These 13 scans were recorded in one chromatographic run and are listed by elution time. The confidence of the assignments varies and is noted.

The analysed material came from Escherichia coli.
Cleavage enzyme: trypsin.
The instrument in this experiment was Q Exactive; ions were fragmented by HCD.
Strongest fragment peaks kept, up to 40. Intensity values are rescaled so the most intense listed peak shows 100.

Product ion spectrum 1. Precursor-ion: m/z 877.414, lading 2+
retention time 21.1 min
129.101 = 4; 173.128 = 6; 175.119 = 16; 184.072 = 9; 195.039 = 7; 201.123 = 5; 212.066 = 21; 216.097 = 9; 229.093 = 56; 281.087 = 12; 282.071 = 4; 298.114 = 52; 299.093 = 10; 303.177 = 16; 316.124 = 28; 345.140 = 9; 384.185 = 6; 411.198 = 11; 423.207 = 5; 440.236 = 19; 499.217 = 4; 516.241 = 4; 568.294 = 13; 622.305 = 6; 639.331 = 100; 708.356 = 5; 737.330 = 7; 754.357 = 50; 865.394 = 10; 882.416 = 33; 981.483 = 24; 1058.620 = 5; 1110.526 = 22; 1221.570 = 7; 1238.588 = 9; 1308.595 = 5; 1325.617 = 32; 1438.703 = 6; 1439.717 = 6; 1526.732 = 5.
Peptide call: NNSLSQEVQN(deam)AQHQR
Match probability: 0.99
Source protein: Cell division protein ZapB (zapB, P0AF38)
Organism: Escherichia coli
Fragment annotation:
129.101 = 4 none; 173.128 = 6 int SL-CO; 175.119 = 16 y1; 184.072 = 9 none; 195.039 = 7 none; 201.123 = 5 int SL; 212.066 = 21 b2-NH3; 216.097 = 9 int SQ; 229.093 = 56 b2; 281.087 = 12 none; 282.071 = 4 none; 298.114 = 52 b3-H2O; 299.093 = 10 none; 303.177 = 16 y2; 316.124 = 28 b3; 345.140 = 9 int SQE; 384.185 = 6 none; 411.198 = 11 b4-H2O; 423.207 = 5 y3-NH3; 440.236 = 19 y3; 499.217 = 4 b5-NH3; 516.241 = 4 b5; 568.294 = 13 y4; 622.305 = 6 y5-NH3; 639.331 = 100 y5; 708.356 = 5 none; 737.330 = 7 y6-NH3; 754.357 = 50 y6; 865.394 = 10 y7-NH3; 882.416 = 33 y7; 981.483 = 24 y8; 1058.620 = 5 none; 1110.526 = 22 y9; 1221.570 = 7 y10-NH3; 1238.588 = 9 y10; 1308.595 = 5 y11-NH3; 1325.617 = 32 y11; 1438.703 = 6 y12; 1439.717 = 6 y12 13C; 1526.732 = 5 none.

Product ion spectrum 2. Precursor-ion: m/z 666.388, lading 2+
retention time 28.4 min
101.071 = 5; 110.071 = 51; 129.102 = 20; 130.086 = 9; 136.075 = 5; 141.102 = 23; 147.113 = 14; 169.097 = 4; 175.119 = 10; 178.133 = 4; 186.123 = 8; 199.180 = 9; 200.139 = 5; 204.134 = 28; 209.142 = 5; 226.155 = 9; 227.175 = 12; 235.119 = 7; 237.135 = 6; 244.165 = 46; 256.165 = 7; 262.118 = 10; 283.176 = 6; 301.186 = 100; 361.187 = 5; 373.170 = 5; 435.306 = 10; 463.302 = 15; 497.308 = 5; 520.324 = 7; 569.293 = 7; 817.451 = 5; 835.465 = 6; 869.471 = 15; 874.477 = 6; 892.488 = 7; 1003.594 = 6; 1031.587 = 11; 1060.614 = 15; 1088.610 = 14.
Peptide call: unknown

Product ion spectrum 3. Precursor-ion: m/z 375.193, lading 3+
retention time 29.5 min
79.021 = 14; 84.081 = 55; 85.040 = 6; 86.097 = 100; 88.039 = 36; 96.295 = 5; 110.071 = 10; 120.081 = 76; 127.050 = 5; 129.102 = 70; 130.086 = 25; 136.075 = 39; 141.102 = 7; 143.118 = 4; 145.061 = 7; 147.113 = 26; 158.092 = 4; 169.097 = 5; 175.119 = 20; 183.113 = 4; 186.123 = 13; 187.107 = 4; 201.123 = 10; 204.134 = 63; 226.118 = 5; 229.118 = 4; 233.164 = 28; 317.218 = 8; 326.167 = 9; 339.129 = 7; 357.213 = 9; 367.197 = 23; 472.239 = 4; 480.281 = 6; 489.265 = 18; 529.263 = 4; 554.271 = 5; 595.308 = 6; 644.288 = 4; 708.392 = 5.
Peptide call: DGN(deam)KLDLYGK
Match probability: 0.95
Fragment annotation:
79.021 = 14 none; 84.081 = 55 K-NH3 immonium; 85.040 = 6 none; 86.097 = 100 L/I immonium; 88.039 = 36 a1; 96.295 = 5 none; 110.071 = 10 none; 120.081 = 76 none; 127.050 = 5 none; 129.102 = 70 y1-H2O; 130.086 = 25 y1-NH3; 136.075 = 39 Y immonium; 141.102 = 7 none; 143.118 = 4 none; 145.061 = 7 a2; 147.113 = 26 y1; 158.092 = 4 none; 169.097 = 5 none; 175.119 = 20 none; 183.113 = 4 none; 186.123 = 13 y2-H2O; 187.107 = 4 y2-NH3; 201.123 = 10 int LD-CO; 204.134 = 63 y2; 226.118 = 5 none; 229.118 = 4 int LD; 233.164 = 28 none; 317.218 = 8 none; 326.167 = 9 none; 339.129 = 7 none; 357.213 = 9 int N(deam)KL; 367.197 = 23 y3; 472.239 = 4 int N(deam)KLD; 480.281 = 6 y4; 489.265 = 18 none; 529.263 = 4 b5; 554.271 = 5 none; 595.308 = 6 y5; 644.288 = 4 b6; 708.392 = 5 y6.

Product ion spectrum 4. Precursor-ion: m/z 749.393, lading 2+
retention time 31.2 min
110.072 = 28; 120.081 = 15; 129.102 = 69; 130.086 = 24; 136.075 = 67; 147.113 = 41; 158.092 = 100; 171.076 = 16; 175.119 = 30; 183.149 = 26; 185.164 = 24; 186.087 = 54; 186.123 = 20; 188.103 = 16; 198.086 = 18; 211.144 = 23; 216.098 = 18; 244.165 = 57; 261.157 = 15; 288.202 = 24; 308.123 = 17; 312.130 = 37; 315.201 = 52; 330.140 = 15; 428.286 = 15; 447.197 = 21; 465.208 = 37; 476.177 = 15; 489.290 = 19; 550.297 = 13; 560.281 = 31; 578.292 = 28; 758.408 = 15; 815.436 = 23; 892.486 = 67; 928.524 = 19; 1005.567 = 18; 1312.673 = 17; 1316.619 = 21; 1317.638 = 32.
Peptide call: (cam)-GASGYLPEHTLPAK
Match probability: 0.30
Fragment annotation:
110.072 = 28 H immonium; 120.081 = 15 none; 129.102 = 69 y1-H2O; 130.086 = 24 y1-NH3; 136.075 = 67 Y immonium; 147.113 = 41 y1; 158.092 = 100 a2; 171.076 = 16 none; 175.119 = 30 none; 183.149 = 26 int LP-CO; 185.164 = 24 none; 186.087 = 54 b2; 186.123 = 20 none; 188.103 = 16 none; 198.086 = 18 int ASG-H2O; 211.144 = 23 int LP; 216.098 = 18 int ASG; 244.165 = 57 none; 261.157 = 15 none; 288.202 = 24 none; 308.123 = 17 int SGY; 312.130 = 37 b4-H2O; 315.201 = 52 y3; 330.140 = 15 b4; 428.286 = 15 y4; 447.197 = 21 none; 465.208 = 37 int PEHT; 476.177 = 15 none; 489.290 = 19 none; 550.297 = 13 none; 560.281 = 31 none; 578.292 = 28 int PEHTL; 758.408 = 15 none; 815.436 = 23 none; 892.486 = 67 y8; 928.524 = 19 none; 1005.567 = 18 y9; 1312.673 = 17 none; 1316.619 = 21 none; 1317.638 = 32 none.

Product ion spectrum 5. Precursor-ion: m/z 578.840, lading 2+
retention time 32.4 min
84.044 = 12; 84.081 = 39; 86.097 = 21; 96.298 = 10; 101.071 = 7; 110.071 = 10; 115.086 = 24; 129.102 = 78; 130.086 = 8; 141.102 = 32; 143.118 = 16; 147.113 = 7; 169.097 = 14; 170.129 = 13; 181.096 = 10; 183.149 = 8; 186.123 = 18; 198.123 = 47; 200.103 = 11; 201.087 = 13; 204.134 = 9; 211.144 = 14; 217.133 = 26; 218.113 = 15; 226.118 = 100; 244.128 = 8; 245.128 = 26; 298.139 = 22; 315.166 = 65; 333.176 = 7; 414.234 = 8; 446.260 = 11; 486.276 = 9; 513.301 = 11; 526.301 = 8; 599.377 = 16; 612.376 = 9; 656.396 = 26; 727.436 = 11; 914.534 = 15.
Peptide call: GKPFAPLLE(cam)K
Match probability: 0.75
Fragment annotation:
84.044 = 12 none; 84.081 = 39 K-NH3 immonium; 86.097 = 21 L/I immonium; 96.298 = 10 none; 101.071 = 7 none; 110.071 = 10 none; 115.086 = 24 none; 129.102 = 78 y1-H2O; 130.086 = 8 y1-NH3; 141.102 = 32 none; 143.118 = 16 none; 147.113 = 7 y1; 169.097 = 14 b2-NH3; 170.129 = 13 none; 181.096 = 10 none; 183.149 = 8 none; 186.123 = 18 b2; 198.123 = 47 none; 200.103 = 11 none; 201.087 = 13 none; 204.134 = 9 none; 211.144 = 14 none; 217.133 = 26 none; 218.113 = 15 none; 226.118 = 100 none; 244.128 = 8 none; 245.128 = 26 none; 298.139 = 22 none; 315.166 = 65 y2-H2O; 333.176 = 7 y2; 414.234 = 8 none; 446.260 = 11 y3; 486.276 = 9 y8^2; 513.301 = 11 none; 526.301 = 8 int PFAPL; 599.377 = 16 none; 612.376 = 9 none; 656.396 = 26 y5; 727.436 = 11 y6; 914.534 = 15 none.

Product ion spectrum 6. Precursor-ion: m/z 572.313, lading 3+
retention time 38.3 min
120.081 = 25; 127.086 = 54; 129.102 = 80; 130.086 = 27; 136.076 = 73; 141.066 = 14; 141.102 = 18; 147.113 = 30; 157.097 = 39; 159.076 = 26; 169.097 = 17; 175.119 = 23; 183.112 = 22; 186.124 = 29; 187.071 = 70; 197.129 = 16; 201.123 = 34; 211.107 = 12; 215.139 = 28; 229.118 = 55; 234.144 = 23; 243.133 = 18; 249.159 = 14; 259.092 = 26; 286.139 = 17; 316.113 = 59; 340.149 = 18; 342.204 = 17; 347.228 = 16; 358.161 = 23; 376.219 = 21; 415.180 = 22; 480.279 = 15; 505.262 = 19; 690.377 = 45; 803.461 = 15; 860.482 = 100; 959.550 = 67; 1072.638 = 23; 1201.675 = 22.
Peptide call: VGEEVEIVGIK(cam)ETQK
Match probability: 0.75
Fragment annotation:
120.081 = 25 none; 127.086 = 54 none; 129.102 = 80 a2; 130.086 = 27 y1-NH3; 136.076 = 73 none; 141.066 = 14 none; 141.102 = 18 none; 147.113 = 30 y1; 157.097 = 39 b2; 159.076 = 26 int GE-CO; 169.097 = 17 none; 175.119 = 23 none; 183.112 = 22 none; 186.124 = 29 none; 187.071 = 70 int GE; 197.129 = 16 none; 201.123 = 34 int EV-CO; 211.107 = 12 int EV-H2O; 215.139 = 28 int EI-CO; 229.118 = 55 int EV; 234.144 = 23 none; 243.133 = 18 int EI; 249.159 = 14 none; 259.092 = 26 int EE; 286.139 = 17 b3; 316.113 = 59 int GEE; 340.149 = 18 int EEV-H2O; 342.204 = 17 int VEI; 347.228 = 16 none; 358.161 = 23 int EEV; 376.219 = 21 y3; 415.180 = 22 b4; 480.279 = 15 y8^2; 505.262 = 19 y4; 690.377 = 45 y5; 803.461 = 15 y6; 860.482 = 100 y7; 959.550 = 67 y8; 1072.638 = 23 y9; 1201.675 = 22 y10.

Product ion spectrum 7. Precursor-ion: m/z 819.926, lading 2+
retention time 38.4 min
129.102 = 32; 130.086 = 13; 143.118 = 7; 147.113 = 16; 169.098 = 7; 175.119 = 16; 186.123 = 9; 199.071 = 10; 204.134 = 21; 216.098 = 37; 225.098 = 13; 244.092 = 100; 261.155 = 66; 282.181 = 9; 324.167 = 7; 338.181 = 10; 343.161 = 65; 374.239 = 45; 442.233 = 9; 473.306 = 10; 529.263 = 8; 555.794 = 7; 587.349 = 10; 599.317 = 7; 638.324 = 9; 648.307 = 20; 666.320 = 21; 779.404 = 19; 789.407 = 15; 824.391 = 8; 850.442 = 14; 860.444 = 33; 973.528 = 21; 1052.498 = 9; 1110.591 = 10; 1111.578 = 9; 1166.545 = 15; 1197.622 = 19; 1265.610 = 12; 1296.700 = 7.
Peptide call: (cam)-GEVVSHIASDNVLGGK
Match probability: 0.75
Fragment annotation:
129.102 = 32 y1-H2O; 130.086 = 13 y1-NH3; 143.118 = 7 none; 147.113 = 16 y1; 169.098 = 7 none; 175.119 = 16 none; 186.123 = 9 y2-H2O; 199.071 = 10 none; 204.134 = 21 y2; 216.098 = 37 a2; 225.098 = 13 int SH; 244.092 = 100 b2; 261.155 = 66 y3; 282.181 = 9 none; 324.167 = 7 int VSH; 338.181 = 10 int SHI; 343.161 = 65 b3; 374.239 = 45 y4; 442.233 = 9 b4; 473.306 = 10 y5; 529.263 = 8 b5; 555.794 = 7 y11^2; 587.349 = 10 y6; 599.317 = 7 y12^2; 638.324 = 9 a6; 648.307 = 20 b6-H2O; 666.320 = 21 b6; 779.404 = 19 b7; 789.407 = 15 y8; 824.391 = 8 none; 850.442 = 14 b8; 860.444 = 33 y9; 973.528 = 21 y10; 1052.498 = 9 b10; 1110.591 = 10 y11; 1111.578 = 9 none; 1166.545 = 15 b11; 1197.622 = 19 y12; 1265.610 = 12 b12; 1296.700 = 7 y13.

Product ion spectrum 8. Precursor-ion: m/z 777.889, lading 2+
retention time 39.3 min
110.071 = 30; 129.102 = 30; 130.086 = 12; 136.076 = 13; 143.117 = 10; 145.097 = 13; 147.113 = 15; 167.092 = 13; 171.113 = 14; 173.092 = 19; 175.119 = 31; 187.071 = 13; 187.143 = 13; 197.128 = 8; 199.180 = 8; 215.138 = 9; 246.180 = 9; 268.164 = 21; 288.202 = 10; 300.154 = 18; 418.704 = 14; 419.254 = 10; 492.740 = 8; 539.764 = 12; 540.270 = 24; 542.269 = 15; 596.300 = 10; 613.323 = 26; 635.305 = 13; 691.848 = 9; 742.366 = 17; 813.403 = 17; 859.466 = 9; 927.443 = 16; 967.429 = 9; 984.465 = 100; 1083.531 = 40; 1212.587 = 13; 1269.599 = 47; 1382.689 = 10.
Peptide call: ATLGEVGNAEH(cam)MLR
Match probability: 0.70
Alternative assignments: ATLGEVGNAEHM(cam)LR, 0.05
Fragment annotation (top candidate):
110.071 = 30 H immonium; 129.102 = 30 none; 130.086 = 12 none; 136.076 = 13 none; 143.117 = 10 int LG-CO; 145.097 = 13 a2; 147.113 = 15 none; 167.092 = 13 none; 171.113 = 14 int LG; 173.092 = 19 b2; 175.119 = 31 y1; 187.071 = 13 int GE; 187.143 = 13 int TL-CO; 197.128 = 8 int TL-H2O; 199.180 = 8 none; 215.138 = 9 int TL; 246.180 = 9 none; 268.164 = 21 b3-H2O; 288.202 = 10 y2; 300.154 = 18 int LGE; 418.704 = 14 none; 419.254 = 10 none; 492.740 = 8 y8^2; 539.764 = 12 none; 540.270 = 24 none; 542.269 = 15 y9^2; 596.300 = 10 y4-NH3; 613.323 = 26 y4; 635.305 = 13 y11^2; 691.848 = 9 y12^2; 742.366 = 17 b8; 813.403 = 17 b9; 859.466 = 9 none; 927.443 = 16 y7; 967.429 = 9 y8-NH3; 984.465 = 100 y8; 1083.531 = 40 y9; 1212.587 = 13 y10; 1269.599 = 47 y11; 1382.689 = 10 y12.

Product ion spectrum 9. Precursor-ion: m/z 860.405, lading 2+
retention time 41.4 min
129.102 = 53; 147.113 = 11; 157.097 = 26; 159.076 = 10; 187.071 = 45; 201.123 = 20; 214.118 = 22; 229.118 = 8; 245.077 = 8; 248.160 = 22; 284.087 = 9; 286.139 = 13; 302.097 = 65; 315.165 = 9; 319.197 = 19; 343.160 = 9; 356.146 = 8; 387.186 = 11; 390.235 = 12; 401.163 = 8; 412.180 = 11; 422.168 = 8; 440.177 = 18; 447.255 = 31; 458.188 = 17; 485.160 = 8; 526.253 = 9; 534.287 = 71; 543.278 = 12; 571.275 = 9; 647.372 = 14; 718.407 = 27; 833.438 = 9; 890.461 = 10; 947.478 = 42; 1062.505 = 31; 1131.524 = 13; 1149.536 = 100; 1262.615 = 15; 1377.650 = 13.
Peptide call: GVGEDISDGGN(deam)AISGAATK
Match probability: 0.99
Source protein: Entericidin B (ecnB, P0ADB9)
Organism: Escherichia coli
Fragment annotation:
129.102 = 53 a2; 147.113 = 11 y1; 157.097 = 26 b2; 159.076 = 10 int GE-CO; 187.071 = 45 int GE; 201.123 = 20 int IS; 214.118 = 22 b3; 229.118 = 8 int DI; 245.077 = 8 int ED; 248.160 = 22 y2; 284.087 = 9 int GED-H2O; 286.139 = 13 int VGE; 302.097 = 65 int GED; 315.165 = 9 a4; 319.197 = 19 y3; 343.160 = 9 b4; 356.146 = 8 none; 387.186 = 11 int N(deam)AIS; 390.235 = 12 y4; 401.163 = 8 int VGED; 412.180 = 11 none; 422.168 = 8 none; 440.177 = 18 b5-H2O; 447.255 = 31 y5; 458.188 = 17 b5; 485.160 = 8 none; 526.253 = 9 none; 534.287 = 71 y6; 543.278 = 12 a6; 571.275 = 9 b6; 647.372 = 14 y7; 718.407 = 27 y8; 833.438 = 9 y9; 890.461 = 10 y10; 947.478 = 42 y11; 1062.505 = 31 y12; 1131.524 = 13 y13-H2O; 1149.536 = 100 y13; 1262.615 = 15 y14; 1377.650 = 13 y15.

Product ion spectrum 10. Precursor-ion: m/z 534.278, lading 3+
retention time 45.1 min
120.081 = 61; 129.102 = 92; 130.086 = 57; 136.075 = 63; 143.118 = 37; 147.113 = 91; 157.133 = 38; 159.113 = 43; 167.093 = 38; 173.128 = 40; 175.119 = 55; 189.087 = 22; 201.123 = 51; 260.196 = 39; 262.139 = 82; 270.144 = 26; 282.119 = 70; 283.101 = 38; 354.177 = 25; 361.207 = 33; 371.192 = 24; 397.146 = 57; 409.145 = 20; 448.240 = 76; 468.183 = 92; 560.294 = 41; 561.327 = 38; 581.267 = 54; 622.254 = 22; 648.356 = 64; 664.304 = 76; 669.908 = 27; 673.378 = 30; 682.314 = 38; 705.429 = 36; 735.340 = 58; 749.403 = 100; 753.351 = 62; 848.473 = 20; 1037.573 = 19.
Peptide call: (cam)-SHDALTAVTSLSVDK
Match probability: 0.60
Alternative assignments: SH(cam)DALTAVTSLSVDK, 0.10
Fragment annotation (top candidate):
120.081 = 61 none; 129.102 = 92 y1-H2O; 130.086 = 57 y1-NH3; 136.075 = 63 none; 143.118 = 37 none; 147.113 = 91 y1; 157.133 = 38 none; 159.113 = 43 none; 167.093 = 38 none; 173.128 = 40 int VT-CO; 175.119 = 55 none; 189.087 = 22 int TS; 201.123 = 51 int VT; 260.196 = 39 none; 262.139 = 82 y2; 270.144 = 26 none; 282.119 = 70 b2; 283.101 = 38 none; 354.177 = 25 none; 361.207 = 33 y3; 371.192 = 24 none; 397.146 = 57 b3; 409.145 = 20 none; 448.240 = 76 y4; 468.183 = 92 b4; 560.294 = 41 none; 561.327 = 38 y5; 581.267 = 54 b5; 622.254 = 22 none; 648.356 = 64 y6; 664.304 = 76 b6-H2O; 669.908 = 27 none; 673.378 = 30 none; 682.314 = 38 b6; 705.429 = 36 none; 735.340 = 58 b7-H2O; 749.403 = 100 y7; 753.351 = 62 b7; 848.473 = 20 y8; 1037.573 = 19 none.

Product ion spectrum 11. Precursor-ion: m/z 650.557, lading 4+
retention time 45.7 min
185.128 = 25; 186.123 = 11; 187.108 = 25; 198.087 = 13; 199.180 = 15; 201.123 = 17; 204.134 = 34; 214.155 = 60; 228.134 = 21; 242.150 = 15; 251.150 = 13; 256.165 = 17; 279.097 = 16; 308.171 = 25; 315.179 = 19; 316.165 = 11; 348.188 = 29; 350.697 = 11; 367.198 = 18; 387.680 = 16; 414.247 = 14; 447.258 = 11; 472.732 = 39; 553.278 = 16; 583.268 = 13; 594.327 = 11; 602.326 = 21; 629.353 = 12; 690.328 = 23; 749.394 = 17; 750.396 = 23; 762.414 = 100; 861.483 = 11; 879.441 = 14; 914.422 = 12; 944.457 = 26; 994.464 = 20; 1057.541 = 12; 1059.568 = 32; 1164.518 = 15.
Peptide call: GLHIHAAEDLYDVSYSHHWYGK selected as M+1
Match probability: 0.99
Source protein: Putative aminohydrolase SsnA (ssnA, Q46812)
Organism: Escherichia coli
Fragment annotation:
185.128 = 25 none; 186.123 = 11 y2-H2O; 187.108 = 25 y2-NH3; 198.087 = 13 none; 199.180 = 15 none; 201.123 = 17 none; 204.134 = 34 y2; 214.155 = 60 none; 228.134 = 21 none; 242.150 = 15 none; 251.150 = 13 none; 256.165 = 17 none; 279.097 = 16 none; 308.171 = 25 b3; 315.179 = 19 b6^2; 316.165 = 11 none; 348.188 = 29 none; 350.697 = 11 b7^2; 367.198 = 18 y3; 387.680 = 16 none; 414.247 = 14 none; 447.258 = 11 none; 472.732 = 39 b9^2; 553.278 = 16 y4; 583.268 = 13 none; 594.327 = 11 none; 602.326 = 21 none; 629.353 = 12 b6; 690.328 = 23 y5; 749.394 = 17 none; 750.396 = 23 none; 762.414 = 100 none; 861.483 = 11 none; 879.441 = 14 none; 914.422 = 12 y7; 944.457 = 26 b9; 994.464 = 20 none; 1057.541 = 12 b10; 1059.568 = 32 none; 1164.518 = 15 y9.

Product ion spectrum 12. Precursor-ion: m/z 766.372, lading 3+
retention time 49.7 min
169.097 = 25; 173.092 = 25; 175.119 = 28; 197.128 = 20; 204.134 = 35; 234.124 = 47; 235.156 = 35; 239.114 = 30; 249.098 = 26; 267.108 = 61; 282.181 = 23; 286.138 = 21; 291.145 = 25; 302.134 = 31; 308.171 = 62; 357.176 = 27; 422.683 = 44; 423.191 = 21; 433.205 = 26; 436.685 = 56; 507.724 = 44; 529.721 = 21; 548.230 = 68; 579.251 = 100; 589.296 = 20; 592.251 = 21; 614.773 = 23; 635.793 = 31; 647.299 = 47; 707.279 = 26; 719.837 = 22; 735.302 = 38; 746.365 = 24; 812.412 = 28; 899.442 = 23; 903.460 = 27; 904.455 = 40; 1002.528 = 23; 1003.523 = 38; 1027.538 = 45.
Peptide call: HEGPEGAGHLGDLPALVVN(deam)NDGK
Match probability: 0.85
Alternative assignments: HEGPEGAGHLGDLPALVVNN(deam)DGK, 0.05
Source protein: Superoxide dismutase [Cu-Zn] (sodC, P0AGD2)
Organism: Escherichia coli
Fragment annotation (top candidate):
169.097 = 25 int PA; 173.092 = 25 none; 175.119 = 28 none; 197.128 = 20 none; 204.134 = 35 y2; 234.124 = 47 none; 235.156 = 35 none; 239.114 = 30 a2; 249.098 = 26 b2-H2O; 267.108 = 61 b2; 282.181 = 23 int LPA; 286.138 = 21 int LGD; 291.145 = 25 none; 302.134 = 31 y3-NH3; 308.171 = 62 int GHL; 357.176 = 27 none; 422.683 = 44 none; 423.191 = 21 none; 433.205 = 26 y4; 436.685 = 56 b9^2; 507.724 = 44 none; 529.721 = 21 none; 548.230 = 68 y5; 579.251 = 100 b12^2; 589.296 = 20 none; 592.251 = 21 none; 614.773 = 23 none; 635.793 = 31 b13^2; 647.299 = 47 y6; 707.279 = 26 none; 719.837 = 22 b15^2; 735.302 = 38 b8; 746.365 = 24 y7; 812.412 = 28 none; 899.442 = 23 none; 903.460 = 27 none; 904.455 = 40 none; 1002.528 = 23 none; 1003.523 = 38 none; 1027.538 = 45 y10.

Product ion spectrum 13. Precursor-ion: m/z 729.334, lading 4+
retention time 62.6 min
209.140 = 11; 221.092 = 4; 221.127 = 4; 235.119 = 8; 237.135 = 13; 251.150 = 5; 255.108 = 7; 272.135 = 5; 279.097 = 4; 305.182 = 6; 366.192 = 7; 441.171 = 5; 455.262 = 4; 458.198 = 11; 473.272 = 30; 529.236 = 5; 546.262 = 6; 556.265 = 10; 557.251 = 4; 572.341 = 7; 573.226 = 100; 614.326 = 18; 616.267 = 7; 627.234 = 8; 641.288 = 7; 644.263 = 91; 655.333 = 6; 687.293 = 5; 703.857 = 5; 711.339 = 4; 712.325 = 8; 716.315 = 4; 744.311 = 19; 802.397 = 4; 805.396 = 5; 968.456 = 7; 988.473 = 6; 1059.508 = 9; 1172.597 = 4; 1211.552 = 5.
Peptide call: HVFN(deam)GMGYDGDNISPHLAWDDVPAGTK
Match probability: 0.85
Source protein: UPF0098 protein YbhB (ybhB, P12994)
Organism: Escherichia coli
Fragment annotation:
209.140 = 11 a2; 221.092 = 4 none; 221.127 = 4 none; 235.119 = 8 none; 237.135 = 13 b2; 251.150 = 5 none; 255.108 = 7 none; 272.135 = 5 none; 279.097 = 4 none; 305.182 = 6 y3; 366.192 = 7 b3-H2O; 441.171 = 5 none; 455.262 = 4 y5-H2O; 458.198 = 11 none; 473.272 = 30 y5; 529.236 = 5 none; 546.262 = 6 none; 556.265 = 10 none; 557.251 = 4 none; 572.341 = 7 y6; 573.226 = 100 none; 614.326 = 18 none; 616.267 = 7 none; 627.234 = 8 none; 641.288 = 7 none; 644.263 = 91 none; 655.333 = 6 y12^2; 687.293 = 5 b6; 703.857 = 5 y13^2; 711.339 = 4 none; 712.325 = 8 none; 716.315 = 4 a7; 744.311 = 19 b7; 802.397 = 4 y8; 805.396 = 5 none; 968.456 = 7 none; 988.473 = 6 y9; 1059.508 = 9 y10; 1172.597 = 4 y11; 1211.552 = 5 none.